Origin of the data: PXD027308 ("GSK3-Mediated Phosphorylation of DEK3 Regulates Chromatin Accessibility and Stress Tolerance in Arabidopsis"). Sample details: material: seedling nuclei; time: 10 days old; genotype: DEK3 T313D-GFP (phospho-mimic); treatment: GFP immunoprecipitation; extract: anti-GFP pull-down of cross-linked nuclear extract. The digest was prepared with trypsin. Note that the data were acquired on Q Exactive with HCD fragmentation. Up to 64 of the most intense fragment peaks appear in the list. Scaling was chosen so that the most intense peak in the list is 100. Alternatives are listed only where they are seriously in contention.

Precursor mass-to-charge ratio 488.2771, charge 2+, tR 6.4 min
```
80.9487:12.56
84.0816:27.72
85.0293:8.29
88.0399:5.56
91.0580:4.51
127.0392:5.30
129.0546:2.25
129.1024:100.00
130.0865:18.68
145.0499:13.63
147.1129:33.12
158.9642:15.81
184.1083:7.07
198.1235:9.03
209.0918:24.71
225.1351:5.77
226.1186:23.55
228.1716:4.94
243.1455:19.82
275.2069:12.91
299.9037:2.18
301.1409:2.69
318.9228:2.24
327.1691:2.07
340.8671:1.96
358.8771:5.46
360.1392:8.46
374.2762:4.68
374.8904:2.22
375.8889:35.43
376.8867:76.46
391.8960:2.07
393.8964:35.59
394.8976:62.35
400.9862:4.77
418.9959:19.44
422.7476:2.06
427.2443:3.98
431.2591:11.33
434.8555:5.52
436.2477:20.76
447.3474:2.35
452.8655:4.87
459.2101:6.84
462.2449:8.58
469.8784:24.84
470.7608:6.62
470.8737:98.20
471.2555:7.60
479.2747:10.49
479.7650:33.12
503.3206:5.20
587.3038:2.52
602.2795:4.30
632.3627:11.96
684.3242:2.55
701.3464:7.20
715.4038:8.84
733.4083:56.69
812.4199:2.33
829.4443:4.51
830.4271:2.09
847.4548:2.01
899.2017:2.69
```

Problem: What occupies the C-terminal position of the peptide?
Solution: Lysine, K.

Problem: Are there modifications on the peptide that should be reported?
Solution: No, none.

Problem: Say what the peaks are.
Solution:
- 147.1129: y1
- 275.2069: y2
- 374.2762: y3
- 503.3206: y4
- 632.3627: y5
- 733.4083: y6
- 431.2591: y7^2+
- 243.1455: b2
- 602.2795: b5
- 701.3464: b6
- 829.4443: b7
- 129.1024: y1-H2O
- 130.0865: y1-NH3
- 715.4038: y6-H2O
- 422.7476: y7-NH3^2+
- 225.1351: b2-H2O
- 226.1186: b2-NH3
- 327.1691: b3-NH3
- 684.3242: b6-NH3
- 812.4199: b7-NH3
- 479.2747: precursor-H2O^2+
- 479.7650: precursor-NH3^2+
- 360.1392: int(TEE)
- 459.2101: int(TEEV)
- 84.0816: imm K-NH3

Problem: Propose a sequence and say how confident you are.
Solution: NKTEEVKK
Reliability: very strong

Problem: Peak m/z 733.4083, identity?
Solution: mz=733.4083; ion=y6; description=the last 6 residues (TEEVKK), charge 1+

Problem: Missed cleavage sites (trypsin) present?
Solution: 2 left uncut: after K2 and K7.